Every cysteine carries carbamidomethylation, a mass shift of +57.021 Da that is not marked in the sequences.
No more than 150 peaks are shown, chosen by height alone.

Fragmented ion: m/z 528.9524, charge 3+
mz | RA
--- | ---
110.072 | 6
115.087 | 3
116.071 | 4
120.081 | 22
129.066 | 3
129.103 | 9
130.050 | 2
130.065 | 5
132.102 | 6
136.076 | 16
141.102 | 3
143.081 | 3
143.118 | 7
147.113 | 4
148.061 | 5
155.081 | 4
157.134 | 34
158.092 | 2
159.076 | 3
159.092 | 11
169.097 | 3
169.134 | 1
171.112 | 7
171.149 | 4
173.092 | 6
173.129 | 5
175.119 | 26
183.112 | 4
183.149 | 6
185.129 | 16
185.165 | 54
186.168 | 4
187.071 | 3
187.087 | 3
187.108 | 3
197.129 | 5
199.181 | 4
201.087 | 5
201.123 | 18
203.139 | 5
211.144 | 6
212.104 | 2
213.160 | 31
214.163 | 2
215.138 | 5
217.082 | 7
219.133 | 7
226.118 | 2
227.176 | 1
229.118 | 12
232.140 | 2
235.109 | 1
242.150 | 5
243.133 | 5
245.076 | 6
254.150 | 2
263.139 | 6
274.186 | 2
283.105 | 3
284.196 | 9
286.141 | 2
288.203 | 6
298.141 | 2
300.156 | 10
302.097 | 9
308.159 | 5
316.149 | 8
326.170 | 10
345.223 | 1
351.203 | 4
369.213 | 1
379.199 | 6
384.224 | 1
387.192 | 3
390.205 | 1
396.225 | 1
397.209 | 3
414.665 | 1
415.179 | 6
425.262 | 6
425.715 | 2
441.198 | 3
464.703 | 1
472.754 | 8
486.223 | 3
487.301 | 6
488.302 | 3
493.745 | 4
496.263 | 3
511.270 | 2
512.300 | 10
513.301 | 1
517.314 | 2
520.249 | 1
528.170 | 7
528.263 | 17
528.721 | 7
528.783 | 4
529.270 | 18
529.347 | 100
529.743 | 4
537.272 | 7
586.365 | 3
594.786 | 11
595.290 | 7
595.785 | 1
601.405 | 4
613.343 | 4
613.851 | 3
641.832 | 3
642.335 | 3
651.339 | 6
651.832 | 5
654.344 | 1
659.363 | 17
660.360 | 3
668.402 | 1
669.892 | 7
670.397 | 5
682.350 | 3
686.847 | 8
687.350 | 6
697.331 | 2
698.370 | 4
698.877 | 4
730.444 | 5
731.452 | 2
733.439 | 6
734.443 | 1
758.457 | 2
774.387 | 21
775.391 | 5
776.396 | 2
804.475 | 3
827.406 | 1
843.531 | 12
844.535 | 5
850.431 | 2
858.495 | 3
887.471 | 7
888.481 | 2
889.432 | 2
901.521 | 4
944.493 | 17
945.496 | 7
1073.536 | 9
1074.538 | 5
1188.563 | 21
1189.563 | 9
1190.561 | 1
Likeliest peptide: VLAIDEGLDFSHLR
P(correct): 50%
Next best: VLALDEGLDFSHLR 50%
Matched peaks, assuming the first: 110.072 = immonium H; 120.081 = immonium F; 143.118 = int. GL-CO; 157.134 = int. LA-CO; 158.092 = y1-NH3; 159.076 = int. EG-CO; 171.112 = int. GL; 175.119 = y1; 185.129 = int. LA; 185.165 = a2; 186.168 = a2 isotope; 187.071 = int. EG; 201.123 = int. ID-CO; 213.160 = b2; 214.163 = b2 isotope; 217.082 = int. DE-CO; 229.118 = int. ID; 235.109 = int. FS; 245.076 = int. DE; 284.196 = b3; 286.141 = int. GLD; 288.203 = y2; 300.156 = int. AID; 302.097 = int. DEG; 415.179 = int. IDEG; 425.262 = y3; 472.754 = y8 2+; 537.272 = y9 2+; 594.786 = y10 2+; 595.290 = y10 2+ isotope; 642.335 = y5-NH3; 659.363 = y5; 686.847 = y12 2+; 687.350 = y12 2+ isotope; 698.370 = b7; 774.387 = y6; 775.391 = y6 isotope; 776.396 = y6 2nd isotope; 887.471 = y7; 888.481 = y7 isotope; 944.493 = y8; 945.496 = y8 isotope; 1188.563 = y10; 1189.563 = y10 isotope; 1190.561 = y10 2nd isotope

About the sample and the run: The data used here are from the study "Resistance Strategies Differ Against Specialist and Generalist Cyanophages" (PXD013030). Sample details: organism: Synechococcus; treatment: cyanophage infection. Protein digestion was performed with trypsin. Measured on Q Exactive (HCD).